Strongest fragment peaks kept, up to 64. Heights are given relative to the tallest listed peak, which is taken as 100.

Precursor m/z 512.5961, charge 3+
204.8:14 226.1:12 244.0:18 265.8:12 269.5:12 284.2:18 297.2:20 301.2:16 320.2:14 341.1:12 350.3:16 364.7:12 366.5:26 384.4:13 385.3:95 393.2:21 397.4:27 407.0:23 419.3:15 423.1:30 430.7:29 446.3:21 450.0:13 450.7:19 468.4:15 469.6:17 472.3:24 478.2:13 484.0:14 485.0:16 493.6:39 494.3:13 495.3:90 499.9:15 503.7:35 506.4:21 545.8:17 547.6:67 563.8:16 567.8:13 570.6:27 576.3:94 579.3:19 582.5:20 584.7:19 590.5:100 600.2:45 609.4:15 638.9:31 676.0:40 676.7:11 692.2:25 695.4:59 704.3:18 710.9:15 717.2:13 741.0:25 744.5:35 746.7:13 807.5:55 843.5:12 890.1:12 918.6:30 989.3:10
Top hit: RLDSKEMETLADK
Assignment confidence: 99%
Competing matches: none close
Chemical formula: C63H110N18O24S
Monoisotopic mass: 1534.7661 Da
Intensity explained: 37%
Protein match: Phosphoenolpyruvate-protein phosphotransferase (C8U37_10192, A0A2T5IR09)
Neutral mass: 1534.766 Da
Stretches of unproven order: R1-D3, L10-D12
Fragment annotation:
- b3, 385.3
- b7 2+, 430.7
- y4, 446.3
- b4, 472.3
- b8 2+, 495.3
- b9 2+, 545.8
- y5, 547.6
- y10 2+, 576.3
- b5-H2O, 582.5
- b5, 600.2
- b12 2+, 695.4
- y7, 807.5

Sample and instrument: Organism(s): Trichococcus patagoniensis. The sample: strain: DSM 18806T; material: cells; treatment: growth at 30 °C; extract: French press lysate, in-gel tryptic digest; fraction: gel slice b. Protease for the digest: trypsin. Peptides were fragmented with CID and the spectra were recorded on LTQ Orbitrap. Expect fragment mass errors of up to 0.5 m/z.